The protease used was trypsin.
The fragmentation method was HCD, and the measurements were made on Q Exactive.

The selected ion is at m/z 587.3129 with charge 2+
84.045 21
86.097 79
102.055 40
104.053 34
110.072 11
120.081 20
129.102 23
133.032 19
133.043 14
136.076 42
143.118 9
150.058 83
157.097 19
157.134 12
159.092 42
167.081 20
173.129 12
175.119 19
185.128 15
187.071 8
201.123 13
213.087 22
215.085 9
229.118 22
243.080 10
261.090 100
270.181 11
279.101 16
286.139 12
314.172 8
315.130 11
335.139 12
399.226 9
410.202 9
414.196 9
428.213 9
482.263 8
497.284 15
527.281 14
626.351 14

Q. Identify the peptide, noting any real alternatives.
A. LAGADVVLGVEM (prob. 99%)

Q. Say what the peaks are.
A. imm(E-H2O) (84.045), imm(L/I) (86.097), imm(E) (102.055), imm(M) (104.053), internal GV-CO (129.102), y1 (150.058), internal GV (157.097), a2 (157.134), b2 (185.128), internal AD (187.071), internal VE-CO (201.123), internal VE (229.118), y2-H2O (261.090), internal VLG (270.181), y2 (279.101), internal ADV (286.139), internal DVV (314.172), internal AGAD (315.130), internal LGVE (399.226), b5-H2O (410.202), b5 (428.213), b6 (527.281), b7 (626.351)

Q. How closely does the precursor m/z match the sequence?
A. The theoretical m/z is 587.3128, which gives an error of +0.1 ppm.

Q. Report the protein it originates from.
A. Multifunctional protein CAD (CAD, P27708), residues 1271 to 1282.

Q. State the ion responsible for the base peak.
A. m/z 261.090 is identified as y2-H2O, representing the last 2 residues (EM), charge 1+ after loss of water.